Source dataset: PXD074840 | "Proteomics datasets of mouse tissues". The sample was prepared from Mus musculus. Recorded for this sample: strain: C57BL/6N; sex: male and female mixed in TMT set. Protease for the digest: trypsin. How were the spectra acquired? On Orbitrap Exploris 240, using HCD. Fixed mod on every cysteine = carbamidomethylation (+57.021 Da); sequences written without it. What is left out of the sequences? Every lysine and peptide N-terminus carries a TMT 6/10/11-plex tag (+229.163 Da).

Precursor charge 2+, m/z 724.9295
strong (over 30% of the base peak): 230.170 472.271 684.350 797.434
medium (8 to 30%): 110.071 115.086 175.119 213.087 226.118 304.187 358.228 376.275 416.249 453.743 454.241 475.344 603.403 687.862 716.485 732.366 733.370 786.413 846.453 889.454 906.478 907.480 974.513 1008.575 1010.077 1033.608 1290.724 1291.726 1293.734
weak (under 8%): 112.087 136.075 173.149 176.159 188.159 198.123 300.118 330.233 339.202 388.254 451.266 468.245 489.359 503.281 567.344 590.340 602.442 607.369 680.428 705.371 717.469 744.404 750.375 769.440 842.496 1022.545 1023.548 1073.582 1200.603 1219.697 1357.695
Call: WSTEIQVK, confident, 99%
Mods: only the fixed ones | Chemical formula: C61[13C]8H111N13[15N]2O18 | Bonds covered: 6 of 7 | Taxon: Mus musculus | Neutral mass: 1447.844 Da | Order taken from the database: T3-E4
Ions assigned: 376.275 -> y1, 475.344 -> y2, 603.403 -> y3, 716.485 -> y4, 1033.608 -> y7, 416.249 -> b1, 503.281 -> b2, 733.370 -> b4, 846.453 -> b5, 974.513 -> b6, 1073.582 -> b7, 388.254 -> a1, 705.371 -> a4, 230.170 -> cleaved tag
Another precursor seems to contribute: QNPDIPQLEPSDYLRR, charge 3, m/z 724.05; its peaks: 175.119 -> y1, 472.271 -> b2, 607.369 -> y4, 684.350 -> b4, 797.434 -> b5, 906.478 -> y7, 1022.545 -> b7